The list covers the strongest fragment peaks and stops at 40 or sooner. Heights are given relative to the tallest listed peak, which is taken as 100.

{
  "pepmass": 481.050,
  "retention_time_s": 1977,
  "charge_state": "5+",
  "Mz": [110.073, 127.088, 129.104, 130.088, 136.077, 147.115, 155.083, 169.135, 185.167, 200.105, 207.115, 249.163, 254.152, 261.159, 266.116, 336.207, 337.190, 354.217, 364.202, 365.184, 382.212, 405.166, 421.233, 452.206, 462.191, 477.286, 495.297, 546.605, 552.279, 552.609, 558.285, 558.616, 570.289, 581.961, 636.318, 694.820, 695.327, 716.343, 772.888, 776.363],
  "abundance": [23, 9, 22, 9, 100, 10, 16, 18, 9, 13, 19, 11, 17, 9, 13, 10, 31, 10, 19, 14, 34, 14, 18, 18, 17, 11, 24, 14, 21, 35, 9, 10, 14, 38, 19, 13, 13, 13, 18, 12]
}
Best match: QGPVIYAQLDHSGGHHSDKINK (prob. 90%)
Chemical formula: C104H161N33O33
Organism: Homo sapiens
Observed mass: 2400.214 Da
Order taken from the database: Q1-V4, D10-H15, H16-I20
Identified fragments: 136.077 -> Y immonium, 581.961 -> y(16)³⁺, 382.212 -> b(4), 495.297 -> b(5), 110.073 -> H immonium, 129.104 -> y(1)-H2O, 364.202 -> b(4)-H2O, 636.318 -> y(17)³⁺, 421.233 -> y(7)²⁺, 772.888 -> y(14)²⁺, 254.152 -> int(GPV), 155.083 -> int(GP), 365.184 -> b(4)-NH3, 200.105 -> int(AQ), 716.343 -> y(13)²⁺, 266.116 -> b(3)-NH3, 477.286 -> b(5)-H2O, 147.115 -> y(1), 558.616 -> y(15)³⁺+i, 354.217 -> a(4), 130.088 -> y(1)-NH3, 127.088 -> int(GP-CO), 261.159 -> y(2), 558.285 -> y(15)³⁺

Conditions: The sample originates from Homo sapiens. Fragmentation mode: HCD.